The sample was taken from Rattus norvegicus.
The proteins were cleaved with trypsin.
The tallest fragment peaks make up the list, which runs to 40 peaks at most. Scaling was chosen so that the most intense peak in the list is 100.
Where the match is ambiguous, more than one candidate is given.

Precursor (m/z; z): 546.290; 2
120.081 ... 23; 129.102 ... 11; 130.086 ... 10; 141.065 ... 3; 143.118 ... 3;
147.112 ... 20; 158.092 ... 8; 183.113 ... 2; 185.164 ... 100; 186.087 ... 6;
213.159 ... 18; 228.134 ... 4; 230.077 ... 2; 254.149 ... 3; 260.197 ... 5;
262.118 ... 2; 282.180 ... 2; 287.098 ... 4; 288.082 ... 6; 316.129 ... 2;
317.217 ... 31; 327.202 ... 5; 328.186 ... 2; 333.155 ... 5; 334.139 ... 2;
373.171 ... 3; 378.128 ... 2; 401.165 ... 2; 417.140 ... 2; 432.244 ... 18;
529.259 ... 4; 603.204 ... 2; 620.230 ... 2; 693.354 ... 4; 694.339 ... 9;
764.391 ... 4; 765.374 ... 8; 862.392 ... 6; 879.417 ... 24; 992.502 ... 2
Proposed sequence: VINAFDDGLK [high, 99%]
Mods: none; Molecular formula: C49H78N12O16; Monoisotopic mass: 1090.5659 Da; Share of listed intensity explained: 88%; Backbone bonds with an ion: 8 of 9
Peak annotations: 185.16 (a2); 317.22 (y3); 879.42 (y8); 120.08 (Imm-F); 147.11 (y1); 432.24 (y4); 213.16 (b2); 129.10 (y1-H2O); 130.09 (y1-NH3); 694.34 (y6); 765.37 (y7); 158.09 (int(NA-CO)); 288.08 (int(DDG)); 862.39 (y8-NH3); 186.09 (int(NA)); 260.20 (y2); 333.16 (int(NAF)); 327.20 (b3); 228.13 (int(IN)); 529.26 (y5-H2O); 378.13 (int(FDD)); 334.14 (int(AFD)); 401.17 (int(DDGL)); 992.50 (y9)